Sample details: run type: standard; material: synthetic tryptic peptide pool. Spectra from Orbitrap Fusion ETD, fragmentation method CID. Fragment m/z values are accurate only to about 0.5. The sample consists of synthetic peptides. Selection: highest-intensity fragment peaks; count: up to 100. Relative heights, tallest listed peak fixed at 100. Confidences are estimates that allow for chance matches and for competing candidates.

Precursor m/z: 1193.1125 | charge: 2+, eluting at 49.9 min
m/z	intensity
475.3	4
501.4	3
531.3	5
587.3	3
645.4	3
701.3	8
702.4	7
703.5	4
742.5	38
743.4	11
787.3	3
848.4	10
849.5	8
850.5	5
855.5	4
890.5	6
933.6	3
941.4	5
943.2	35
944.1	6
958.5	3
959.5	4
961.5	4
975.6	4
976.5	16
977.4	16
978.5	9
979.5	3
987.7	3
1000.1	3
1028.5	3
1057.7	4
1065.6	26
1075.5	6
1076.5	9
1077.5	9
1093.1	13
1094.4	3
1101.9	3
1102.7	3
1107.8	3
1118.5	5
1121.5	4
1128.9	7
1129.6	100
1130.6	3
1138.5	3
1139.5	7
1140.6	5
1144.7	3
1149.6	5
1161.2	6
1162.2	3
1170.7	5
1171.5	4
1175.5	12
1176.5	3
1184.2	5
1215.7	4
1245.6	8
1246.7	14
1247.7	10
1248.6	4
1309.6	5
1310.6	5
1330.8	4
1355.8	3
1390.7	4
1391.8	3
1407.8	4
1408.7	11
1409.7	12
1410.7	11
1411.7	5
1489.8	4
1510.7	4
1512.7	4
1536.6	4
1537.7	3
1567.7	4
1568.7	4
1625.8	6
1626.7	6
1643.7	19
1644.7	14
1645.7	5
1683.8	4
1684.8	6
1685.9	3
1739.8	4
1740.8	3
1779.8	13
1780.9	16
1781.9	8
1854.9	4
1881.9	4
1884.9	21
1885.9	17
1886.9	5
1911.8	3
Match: GVC[Carbamidomethyl]ALPGGTLEDSC[Carbamidomethyl]LLPGLAISGK
Match confidence: fairly confident
Modified residues: carbamidomethylation on C3 and carbamidomethylation on C14 | Theoretical neutral mass: 2384.2080 Da | Bond coverage: 6 of 23 | Observed mass: 2384.210 Da | Residues whose order the peaks leave open: G1-L5, P6-D12, S13-L15, G18-L19, A20-K24
Identified fragments: y5 (475.3); b5 (501.4); y7 (645.4); y8 (742.5); y8 iso1 (743.4); y9 (855.5); y19 2+ (943.2); y12 (1215.7); b15-H2O (1512.7); b16-H2O (1625.8); b16-H2O iso1 (1626.7); b16 (1643.7); b16 iso1 (1644.7); b18-H2O (1779.8); y19 (1884.9); y19 iso1 (1885.9)